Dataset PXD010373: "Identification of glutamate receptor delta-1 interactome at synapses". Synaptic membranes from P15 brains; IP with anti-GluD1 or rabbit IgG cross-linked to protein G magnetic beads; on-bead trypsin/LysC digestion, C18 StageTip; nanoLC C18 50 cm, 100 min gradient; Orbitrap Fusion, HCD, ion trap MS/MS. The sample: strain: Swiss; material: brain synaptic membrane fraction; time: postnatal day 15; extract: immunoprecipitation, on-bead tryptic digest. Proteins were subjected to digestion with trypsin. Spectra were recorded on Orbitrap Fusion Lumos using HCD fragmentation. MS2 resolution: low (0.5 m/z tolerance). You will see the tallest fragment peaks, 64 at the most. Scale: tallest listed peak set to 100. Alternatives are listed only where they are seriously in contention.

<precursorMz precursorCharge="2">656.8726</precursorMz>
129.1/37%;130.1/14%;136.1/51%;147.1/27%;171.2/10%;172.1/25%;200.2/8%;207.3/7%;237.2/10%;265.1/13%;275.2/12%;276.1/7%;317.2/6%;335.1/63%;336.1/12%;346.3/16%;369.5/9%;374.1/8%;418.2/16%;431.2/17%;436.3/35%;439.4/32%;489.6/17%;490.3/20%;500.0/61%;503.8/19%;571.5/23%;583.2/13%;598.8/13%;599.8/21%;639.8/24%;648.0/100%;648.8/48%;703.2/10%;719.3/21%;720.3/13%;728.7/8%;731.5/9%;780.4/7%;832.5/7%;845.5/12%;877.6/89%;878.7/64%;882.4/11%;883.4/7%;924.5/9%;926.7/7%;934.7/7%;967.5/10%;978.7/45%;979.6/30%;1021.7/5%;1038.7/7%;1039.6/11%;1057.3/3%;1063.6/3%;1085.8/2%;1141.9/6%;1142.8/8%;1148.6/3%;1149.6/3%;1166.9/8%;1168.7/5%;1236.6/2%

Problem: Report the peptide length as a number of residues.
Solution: 12 residues in total.

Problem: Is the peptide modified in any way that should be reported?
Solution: No reportable modification.

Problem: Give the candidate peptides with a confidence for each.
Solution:
1. NGYTPLHIAAKK [near certain, 99%]

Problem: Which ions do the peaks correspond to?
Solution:
ion	m/z
y1	147.1
y2	275.2
y3	346.3
y8	877.6
y8^2+	439.4
y9	978.7
y10^2+	571.5
y11^2+	599.8
b2	172.1
b3	335.1
b4	436.3
b9	967.5
b10	1038.7
y1-H2O	129.1
b3-H2O	317.2
b4-H2O	418.2
b11-H2O	1148.6
b11-NH3	1149.6
parent-H2O^2+	648.0
Imm-Y	136.1
y8 M+1	878.7
y9 M+1	979.6